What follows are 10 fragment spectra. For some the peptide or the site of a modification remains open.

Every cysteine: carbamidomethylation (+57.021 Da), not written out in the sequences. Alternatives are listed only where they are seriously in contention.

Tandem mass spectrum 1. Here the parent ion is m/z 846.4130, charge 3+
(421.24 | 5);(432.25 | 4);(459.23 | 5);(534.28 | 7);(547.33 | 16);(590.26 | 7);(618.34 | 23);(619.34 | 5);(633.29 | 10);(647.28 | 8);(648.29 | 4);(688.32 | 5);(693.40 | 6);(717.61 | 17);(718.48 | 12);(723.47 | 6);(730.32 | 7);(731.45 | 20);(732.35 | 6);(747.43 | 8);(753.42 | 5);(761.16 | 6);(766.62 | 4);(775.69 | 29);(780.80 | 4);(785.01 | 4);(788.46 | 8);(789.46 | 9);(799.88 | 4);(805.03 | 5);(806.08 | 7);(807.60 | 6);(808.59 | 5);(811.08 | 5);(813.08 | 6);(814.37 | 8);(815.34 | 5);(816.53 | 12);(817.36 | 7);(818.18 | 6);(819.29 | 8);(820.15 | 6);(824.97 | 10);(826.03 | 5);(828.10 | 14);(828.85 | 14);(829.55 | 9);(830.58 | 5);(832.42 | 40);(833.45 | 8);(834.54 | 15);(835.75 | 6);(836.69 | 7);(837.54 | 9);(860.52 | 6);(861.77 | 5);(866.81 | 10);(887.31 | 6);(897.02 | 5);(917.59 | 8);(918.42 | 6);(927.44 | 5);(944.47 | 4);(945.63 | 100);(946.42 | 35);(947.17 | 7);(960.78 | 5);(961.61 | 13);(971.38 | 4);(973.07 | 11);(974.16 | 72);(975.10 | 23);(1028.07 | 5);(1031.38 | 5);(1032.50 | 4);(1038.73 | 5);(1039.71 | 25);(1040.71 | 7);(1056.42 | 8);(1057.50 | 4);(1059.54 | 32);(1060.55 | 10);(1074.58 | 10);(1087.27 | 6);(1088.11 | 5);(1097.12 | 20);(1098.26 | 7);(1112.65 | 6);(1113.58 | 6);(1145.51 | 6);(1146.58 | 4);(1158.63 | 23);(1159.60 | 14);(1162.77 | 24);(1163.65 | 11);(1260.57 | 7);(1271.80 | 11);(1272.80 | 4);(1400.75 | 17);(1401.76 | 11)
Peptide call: no confident match

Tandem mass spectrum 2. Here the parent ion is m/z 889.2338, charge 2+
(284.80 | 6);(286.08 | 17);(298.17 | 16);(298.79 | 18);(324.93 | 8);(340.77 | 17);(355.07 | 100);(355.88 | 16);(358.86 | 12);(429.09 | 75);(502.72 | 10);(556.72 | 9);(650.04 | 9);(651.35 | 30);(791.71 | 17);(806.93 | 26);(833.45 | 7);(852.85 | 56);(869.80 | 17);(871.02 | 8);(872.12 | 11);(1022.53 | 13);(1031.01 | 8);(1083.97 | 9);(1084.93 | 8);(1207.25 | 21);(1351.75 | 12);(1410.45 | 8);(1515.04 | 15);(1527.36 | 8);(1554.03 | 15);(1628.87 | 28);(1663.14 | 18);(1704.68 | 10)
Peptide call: not identified

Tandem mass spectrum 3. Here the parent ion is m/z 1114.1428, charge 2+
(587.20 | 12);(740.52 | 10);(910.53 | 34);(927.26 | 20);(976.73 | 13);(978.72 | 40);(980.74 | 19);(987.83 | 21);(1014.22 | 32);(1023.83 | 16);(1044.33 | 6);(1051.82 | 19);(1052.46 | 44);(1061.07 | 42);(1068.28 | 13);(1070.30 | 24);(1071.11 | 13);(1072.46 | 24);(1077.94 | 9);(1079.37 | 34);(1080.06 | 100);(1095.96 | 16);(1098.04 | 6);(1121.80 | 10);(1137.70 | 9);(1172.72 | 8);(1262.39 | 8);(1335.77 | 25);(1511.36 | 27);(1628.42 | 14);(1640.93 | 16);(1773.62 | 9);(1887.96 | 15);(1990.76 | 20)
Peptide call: unknown

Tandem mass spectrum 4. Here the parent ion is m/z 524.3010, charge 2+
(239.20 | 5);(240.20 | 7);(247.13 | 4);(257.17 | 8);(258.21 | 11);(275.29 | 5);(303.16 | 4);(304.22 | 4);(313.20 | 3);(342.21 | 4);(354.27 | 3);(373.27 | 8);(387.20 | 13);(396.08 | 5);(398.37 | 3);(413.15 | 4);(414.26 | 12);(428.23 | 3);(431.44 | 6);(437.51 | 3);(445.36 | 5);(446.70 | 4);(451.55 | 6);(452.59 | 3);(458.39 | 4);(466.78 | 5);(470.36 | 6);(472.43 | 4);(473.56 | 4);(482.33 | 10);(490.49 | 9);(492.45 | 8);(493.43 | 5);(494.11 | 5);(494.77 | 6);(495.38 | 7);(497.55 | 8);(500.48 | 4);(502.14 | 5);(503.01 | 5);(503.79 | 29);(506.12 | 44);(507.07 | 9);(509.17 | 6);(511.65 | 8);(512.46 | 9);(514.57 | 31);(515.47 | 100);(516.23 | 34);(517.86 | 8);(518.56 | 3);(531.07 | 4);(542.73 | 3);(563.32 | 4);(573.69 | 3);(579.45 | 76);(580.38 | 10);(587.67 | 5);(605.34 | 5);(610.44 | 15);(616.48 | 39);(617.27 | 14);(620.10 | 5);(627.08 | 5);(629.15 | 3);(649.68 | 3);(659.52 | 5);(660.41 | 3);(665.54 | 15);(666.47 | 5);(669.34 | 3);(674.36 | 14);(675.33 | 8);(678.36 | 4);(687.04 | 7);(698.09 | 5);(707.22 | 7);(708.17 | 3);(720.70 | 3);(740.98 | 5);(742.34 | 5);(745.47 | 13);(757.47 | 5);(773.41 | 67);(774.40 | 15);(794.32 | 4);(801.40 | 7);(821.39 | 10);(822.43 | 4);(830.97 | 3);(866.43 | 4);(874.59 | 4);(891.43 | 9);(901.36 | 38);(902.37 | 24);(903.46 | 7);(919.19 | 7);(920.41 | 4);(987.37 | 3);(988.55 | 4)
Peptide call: RPSYLGVQK (95%)
Molecular formula: C47H78N14O13
Calculated monoisotopic mass: 1046.5873 Da
Error: +0.2 ppm
Residues the ladder does not order: S3-G6
Marked peaks:
* 257.17 = y(2)-18
* 313.20 = a(3)
* 387.20 = b(7)^2
* 414.26 = y(4)-17
* 515.47 = precursor-18^2
* 674.36 = b(6)
* 675.33 = b(6) M+1
* 773.41 = b(7)
* 774.40 = b(7) M+1
* 794.32 = y(7)
* 891.43 = y(8)
* 901.36 = b(8)
* 902.37 = b(8) M+1

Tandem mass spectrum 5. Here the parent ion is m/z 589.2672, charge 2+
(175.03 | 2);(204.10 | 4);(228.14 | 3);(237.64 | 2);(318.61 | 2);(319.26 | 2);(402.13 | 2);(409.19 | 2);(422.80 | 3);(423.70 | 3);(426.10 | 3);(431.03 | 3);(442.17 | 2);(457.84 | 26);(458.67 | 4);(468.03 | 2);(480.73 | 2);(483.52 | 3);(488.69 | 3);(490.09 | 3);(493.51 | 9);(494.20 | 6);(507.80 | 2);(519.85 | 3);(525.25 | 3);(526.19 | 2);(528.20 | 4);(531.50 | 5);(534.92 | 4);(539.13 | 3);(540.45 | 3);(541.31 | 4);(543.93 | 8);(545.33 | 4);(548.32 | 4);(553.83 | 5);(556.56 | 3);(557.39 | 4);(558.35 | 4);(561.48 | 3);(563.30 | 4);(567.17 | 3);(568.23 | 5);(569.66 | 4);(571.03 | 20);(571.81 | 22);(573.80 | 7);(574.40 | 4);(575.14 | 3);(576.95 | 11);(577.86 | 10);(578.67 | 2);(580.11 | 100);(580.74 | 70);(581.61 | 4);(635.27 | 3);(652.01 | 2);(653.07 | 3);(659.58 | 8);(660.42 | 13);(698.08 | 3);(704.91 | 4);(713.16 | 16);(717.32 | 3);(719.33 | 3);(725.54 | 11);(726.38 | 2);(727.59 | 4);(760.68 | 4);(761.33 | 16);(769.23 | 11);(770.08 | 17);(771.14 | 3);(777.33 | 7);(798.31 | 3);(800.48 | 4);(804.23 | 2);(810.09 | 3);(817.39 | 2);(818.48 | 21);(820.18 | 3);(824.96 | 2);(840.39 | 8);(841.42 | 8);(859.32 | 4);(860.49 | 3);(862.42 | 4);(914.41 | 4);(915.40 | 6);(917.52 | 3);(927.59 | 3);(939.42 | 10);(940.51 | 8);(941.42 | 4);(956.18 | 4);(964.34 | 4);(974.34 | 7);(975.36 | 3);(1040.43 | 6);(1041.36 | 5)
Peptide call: no peptide assigned

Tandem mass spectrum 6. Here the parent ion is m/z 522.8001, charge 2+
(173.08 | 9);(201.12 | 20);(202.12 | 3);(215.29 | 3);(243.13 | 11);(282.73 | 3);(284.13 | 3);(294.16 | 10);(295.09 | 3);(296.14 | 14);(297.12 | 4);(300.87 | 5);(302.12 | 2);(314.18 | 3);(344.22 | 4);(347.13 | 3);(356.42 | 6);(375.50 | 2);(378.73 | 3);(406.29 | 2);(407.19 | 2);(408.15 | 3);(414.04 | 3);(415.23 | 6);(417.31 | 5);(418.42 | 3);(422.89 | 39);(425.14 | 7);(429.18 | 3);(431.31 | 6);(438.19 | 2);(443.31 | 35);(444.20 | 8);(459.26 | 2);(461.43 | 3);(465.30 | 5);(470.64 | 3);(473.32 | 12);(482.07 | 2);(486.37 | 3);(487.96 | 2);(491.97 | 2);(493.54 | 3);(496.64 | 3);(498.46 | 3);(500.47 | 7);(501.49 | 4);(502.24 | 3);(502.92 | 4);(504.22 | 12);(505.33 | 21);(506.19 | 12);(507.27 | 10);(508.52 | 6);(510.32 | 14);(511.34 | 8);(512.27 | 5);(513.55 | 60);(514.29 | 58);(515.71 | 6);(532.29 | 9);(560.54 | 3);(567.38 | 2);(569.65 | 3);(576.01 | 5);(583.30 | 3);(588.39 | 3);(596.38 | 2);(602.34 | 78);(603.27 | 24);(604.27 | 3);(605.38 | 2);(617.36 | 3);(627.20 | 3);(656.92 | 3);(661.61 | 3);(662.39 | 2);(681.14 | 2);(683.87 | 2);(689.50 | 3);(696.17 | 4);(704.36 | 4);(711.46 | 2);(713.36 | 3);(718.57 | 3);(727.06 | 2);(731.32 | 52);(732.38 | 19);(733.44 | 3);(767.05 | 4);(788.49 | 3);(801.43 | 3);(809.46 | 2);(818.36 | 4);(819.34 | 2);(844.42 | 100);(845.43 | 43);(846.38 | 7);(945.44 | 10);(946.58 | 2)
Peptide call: VTIEPSASLK (95%)
Molecular formula: C46H81N11O16
Calculated monoisotopic mass: 1043.5863 Da
Error: -0.6 ppm
Residues the ladder does not order: S6-A7, S8-K10
Marked peaks:
* 173.08 = a(2)
* 201.12 = b(2)
* 243.13 = y(2)-17
* 296.14 = b(3)-18
* 314.18 = b(3)
* 347.13 = y(3)
* 415.23 = a(4)
* 422.89 = y(8)^2
* 425.14 = b(4)-18
* 443.31 = b(4)
* 444.20 = b(4) M+1
* 473.32 = y(9)^2
* 505.33 = y(5)
* 513.55 = precursor-18^2
* 602.34 = y(6)
* 603.27 = y(6) M+1
* 713.36 = y(7)-18
* 731.32 = y(7)
* 732.38 = y(7) M+1
* 844.42 = y(8)
* 845.43 = y(8) M+1
* 945.44 = y(9)
* 946.58 = y(9) M+1

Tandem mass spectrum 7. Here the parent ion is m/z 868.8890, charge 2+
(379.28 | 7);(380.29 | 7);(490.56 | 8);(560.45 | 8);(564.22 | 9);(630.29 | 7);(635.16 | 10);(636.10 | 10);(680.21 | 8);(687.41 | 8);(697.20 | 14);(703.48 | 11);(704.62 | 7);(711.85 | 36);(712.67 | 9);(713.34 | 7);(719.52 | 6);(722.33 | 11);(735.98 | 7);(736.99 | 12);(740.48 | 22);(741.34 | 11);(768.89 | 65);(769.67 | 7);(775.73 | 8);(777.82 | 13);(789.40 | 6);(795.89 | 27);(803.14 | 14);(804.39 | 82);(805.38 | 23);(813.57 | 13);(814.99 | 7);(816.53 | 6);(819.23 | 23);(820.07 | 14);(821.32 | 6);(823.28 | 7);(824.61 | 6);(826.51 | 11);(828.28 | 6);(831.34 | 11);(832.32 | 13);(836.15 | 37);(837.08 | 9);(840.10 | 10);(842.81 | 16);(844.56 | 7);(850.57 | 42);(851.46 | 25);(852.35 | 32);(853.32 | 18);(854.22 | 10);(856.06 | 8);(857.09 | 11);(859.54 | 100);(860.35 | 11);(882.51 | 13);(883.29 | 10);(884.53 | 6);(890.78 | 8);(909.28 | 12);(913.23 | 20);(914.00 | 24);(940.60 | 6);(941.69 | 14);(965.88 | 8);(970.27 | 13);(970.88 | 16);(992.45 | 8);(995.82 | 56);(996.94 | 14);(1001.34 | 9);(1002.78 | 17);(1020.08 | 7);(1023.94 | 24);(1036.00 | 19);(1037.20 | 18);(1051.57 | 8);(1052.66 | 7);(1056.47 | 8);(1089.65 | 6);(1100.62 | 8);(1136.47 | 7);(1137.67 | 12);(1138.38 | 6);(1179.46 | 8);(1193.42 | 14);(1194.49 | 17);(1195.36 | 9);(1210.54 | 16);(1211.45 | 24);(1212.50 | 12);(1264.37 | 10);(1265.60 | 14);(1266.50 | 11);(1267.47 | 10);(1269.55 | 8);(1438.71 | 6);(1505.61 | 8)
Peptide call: unassigned

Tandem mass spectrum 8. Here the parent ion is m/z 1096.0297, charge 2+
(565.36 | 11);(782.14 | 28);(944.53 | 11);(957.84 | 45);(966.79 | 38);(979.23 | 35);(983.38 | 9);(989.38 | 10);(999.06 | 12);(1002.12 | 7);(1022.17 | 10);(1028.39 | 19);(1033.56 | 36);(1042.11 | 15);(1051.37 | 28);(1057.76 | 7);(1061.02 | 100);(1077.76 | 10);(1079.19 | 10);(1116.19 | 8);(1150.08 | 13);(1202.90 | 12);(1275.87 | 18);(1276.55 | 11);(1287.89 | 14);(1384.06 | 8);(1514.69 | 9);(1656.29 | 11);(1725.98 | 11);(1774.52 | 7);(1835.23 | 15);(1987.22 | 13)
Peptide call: no peptide assigned

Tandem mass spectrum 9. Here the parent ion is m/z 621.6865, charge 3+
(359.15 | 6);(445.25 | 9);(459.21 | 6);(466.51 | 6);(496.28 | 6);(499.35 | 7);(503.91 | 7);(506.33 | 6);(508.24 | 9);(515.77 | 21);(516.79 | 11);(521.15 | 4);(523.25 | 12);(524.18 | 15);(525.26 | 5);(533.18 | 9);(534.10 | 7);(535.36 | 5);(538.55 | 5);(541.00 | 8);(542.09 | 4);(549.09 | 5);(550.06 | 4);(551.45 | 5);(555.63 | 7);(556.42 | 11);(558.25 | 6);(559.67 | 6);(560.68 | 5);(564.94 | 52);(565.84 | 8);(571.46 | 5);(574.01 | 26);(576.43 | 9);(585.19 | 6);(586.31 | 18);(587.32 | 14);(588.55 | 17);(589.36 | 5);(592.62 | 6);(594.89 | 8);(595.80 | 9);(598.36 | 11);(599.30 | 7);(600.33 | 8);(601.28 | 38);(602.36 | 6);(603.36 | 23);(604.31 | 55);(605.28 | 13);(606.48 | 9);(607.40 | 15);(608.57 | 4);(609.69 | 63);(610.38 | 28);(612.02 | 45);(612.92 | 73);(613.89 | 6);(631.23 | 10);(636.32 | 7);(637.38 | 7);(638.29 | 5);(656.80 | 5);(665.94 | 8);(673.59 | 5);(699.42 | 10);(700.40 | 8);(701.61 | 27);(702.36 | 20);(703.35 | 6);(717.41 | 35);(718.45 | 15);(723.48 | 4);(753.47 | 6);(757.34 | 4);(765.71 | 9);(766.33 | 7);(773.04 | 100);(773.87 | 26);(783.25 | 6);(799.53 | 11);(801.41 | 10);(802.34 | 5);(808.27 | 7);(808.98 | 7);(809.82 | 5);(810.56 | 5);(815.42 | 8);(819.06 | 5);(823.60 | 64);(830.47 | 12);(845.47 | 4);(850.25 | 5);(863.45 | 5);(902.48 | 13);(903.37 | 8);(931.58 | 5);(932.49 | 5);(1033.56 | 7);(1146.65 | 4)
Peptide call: KITISSNSTTIIADVATK (95%)
Molecular formula: C80H143N21O29
Calculated monoisotopic mass: 1862.0361 Da
Error: +0.9 ppm
Residues the ladder does not order: K1-T9, D14-V15, A16-K18
Marked peaks:
* 533.18 = y(5)
* 564.94 = b(11)-18^2
* 574.01 = b(11)^2
* 586.31 = y(6)-18
* 604.31 = y(6)
* 605.28 = y(6) M+1
* 665.94 = b(13)^2
* 699.42 = y(7)-18
* 717.41 = y(7)
* 718.45 = y(7) M+1
* 773.04 = b(15)^2
* 799.53 = b(16)-18^2
* 830.47 = y(8)
* 931.58 = y(9)
* 1033.56 = b(10)
* 1146.65 = b(11)

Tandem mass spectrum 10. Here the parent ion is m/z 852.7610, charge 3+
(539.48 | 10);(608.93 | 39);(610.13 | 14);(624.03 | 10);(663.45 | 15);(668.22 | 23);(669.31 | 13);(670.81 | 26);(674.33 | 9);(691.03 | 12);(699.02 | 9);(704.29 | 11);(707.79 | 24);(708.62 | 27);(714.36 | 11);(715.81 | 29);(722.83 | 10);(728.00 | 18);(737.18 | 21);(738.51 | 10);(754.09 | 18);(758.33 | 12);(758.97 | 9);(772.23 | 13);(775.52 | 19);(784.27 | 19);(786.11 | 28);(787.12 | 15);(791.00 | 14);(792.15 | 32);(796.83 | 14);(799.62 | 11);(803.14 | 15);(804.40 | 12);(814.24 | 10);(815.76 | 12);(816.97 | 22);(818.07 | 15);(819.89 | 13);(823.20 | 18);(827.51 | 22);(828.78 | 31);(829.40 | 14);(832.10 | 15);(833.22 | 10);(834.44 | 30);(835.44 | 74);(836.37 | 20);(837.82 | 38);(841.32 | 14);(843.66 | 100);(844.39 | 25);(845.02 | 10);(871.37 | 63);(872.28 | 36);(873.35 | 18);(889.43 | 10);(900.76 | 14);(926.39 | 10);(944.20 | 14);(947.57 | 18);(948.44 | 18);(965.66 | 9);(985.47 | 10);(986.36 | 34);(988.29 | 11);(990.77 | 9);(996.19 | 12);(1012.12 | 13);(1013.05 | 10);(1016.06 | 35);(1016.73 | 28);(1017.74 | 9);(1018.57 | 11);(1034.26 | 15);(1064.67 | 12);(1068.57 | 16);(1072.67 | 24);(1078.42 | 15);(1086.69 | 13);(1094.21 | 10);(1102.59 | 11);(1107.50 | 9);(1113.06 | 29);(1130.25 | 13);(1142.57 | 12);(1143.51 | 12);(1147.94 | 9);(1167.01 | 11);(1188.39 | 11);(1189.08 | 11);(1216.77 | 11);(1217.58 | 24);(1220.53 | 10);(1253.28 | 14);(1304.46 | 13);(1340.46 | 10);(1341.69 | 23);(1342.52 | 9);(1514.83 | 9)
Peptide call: SVILLHACAHNPTGVDPTPDQWK (98%)
Molecular formula: C113H174N32O34S
Calculated monoisotopic mass: 2555.2591 Da
Error: +0.8 ppm
Residues the ladder does not order: S1-L4, A7-C8, P12-T13, G14-V15, P17-K23
Marked peaks:
* 608.93 = b(11)^2
* 663.45 = b(6)
* 670.81 = y(12)^2
* 707.79 = b(13)^2
* 786.11 = b(15)^2
* 832.10 = y(15)^2
* 843.66 = b(16)^2
* 871.37 = y(7)
* 872.28 = y(7) M+1
* 947.57 = y(17)^2 or b(9)-18
* 965.66 = b(9)
* 986.36 = y(8)
* 1016.06 = y(18)^2
* 1072.67 = y(19)^2
* 1102.59 = b(10)
* 1142.57 = y(10)
* 1216.77 = b(11)

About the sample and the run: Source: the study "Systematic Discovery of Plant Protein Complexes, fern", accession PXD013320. Taxon: Ceratopteris richardii. Protein digestion was performed with trypsin. The instrument used was Orbitrap Fusion. Fragment tolerance: 0.5 m/z.